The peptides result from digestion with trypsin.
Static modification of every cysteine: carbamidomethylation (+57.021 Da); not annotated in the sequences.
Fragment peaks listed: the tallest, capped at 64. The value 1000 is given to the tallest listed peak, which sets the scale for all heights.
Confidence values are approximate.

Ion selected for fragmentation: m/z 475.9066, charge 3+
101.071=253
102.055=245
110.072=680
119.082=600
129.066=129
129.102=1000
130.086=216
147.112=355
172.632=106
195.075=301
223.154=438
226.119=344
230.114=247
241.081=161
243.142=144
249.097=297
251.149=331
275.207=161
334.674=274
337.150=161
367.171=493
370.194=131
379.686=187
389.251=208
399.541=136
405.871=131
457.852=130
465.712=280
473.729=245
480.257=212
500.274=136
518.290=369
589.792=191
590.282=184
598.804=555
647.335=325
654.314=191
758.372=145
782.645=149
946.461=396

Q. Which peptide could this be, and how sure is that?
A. TQHIGNQEENKK (prob. 0.99)

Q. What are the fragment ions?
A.
129.102	y1-H2O
110.072	immonium H
598.804	y10++
367.171	b3
223.154	internal HI-CO
946.461	y8
518.290	y4
147.112	y1
251.149	internal HI
647.335	y5
101.071	immonium Q
230.114	b2
473.729	y8++
102.055	immonium E
130.086	y1-NH3
480.257	b4
389.251	y3
589.792	y10-H2O++
654.314	y11-NH3++
379.686	y6-NH3++
590.282	y10-NH3++
275.207	y2
758.372	y6-NH3
500.274	y4-H2O
399.541	y10+++